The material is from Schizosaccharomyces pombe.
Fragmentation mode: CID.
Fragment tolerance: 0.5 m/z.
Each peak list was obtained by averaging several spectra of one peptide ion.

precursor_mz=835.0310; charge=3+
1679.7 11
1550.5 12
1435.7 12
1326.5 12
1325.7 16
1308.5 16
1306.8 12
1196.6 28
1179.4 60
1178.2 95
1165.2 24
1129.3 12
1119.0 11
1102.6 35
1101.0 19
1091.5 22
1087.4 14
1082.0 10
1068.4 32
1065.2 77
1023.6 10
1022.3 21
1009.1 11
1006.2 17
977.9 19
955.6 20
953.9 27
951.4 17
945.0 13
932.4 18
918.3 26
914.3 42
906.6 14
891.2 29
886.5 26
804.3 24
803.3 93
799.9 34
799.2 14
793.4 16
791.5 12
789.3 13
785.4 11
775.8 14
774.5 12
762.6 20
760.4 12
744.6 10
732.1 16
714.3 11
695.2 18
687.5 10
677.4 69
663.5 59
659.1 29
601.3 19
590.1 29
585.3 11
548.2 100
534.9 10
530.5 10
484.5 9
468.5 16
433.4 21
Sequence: AGVIDEFADFIEQDEFEDEER
Reliability: 99%
Elemental formula: C109H155N25O43 | Theoretical neutral mass: 2502.0711 Da | Share of listed intensity explained: 46% | Bond coverage: 14 of 20 | Protein match: Transcription elongation factor spt6 (spt6, Q09915)
Peaks accounted for:
433.4 y(3)
534.9 y(8)^2+
548.2 y(4)
585.3 b(6)
590.1 b(11)^2+
663.5 y(10)^2+
677.4 y(5)
714.3 b(7)-H2O
775.8 b(14)^2+
785.4 b(8)-H2O
793.4 y(12)^2+
803.3 b(8)
804.3 b(8) M+1
886.5 y(14)^2+
914.3 b(16)^2+
918.3 b(9)
1068.4 y(8)
1082.0 y(17)^2+
1091.5 b(19)-H2O^2+
1165.2 b(20)^2+
1196.6 y(9)
1435.7 b(13)
1550.5 b(14)
1679.7 b(15)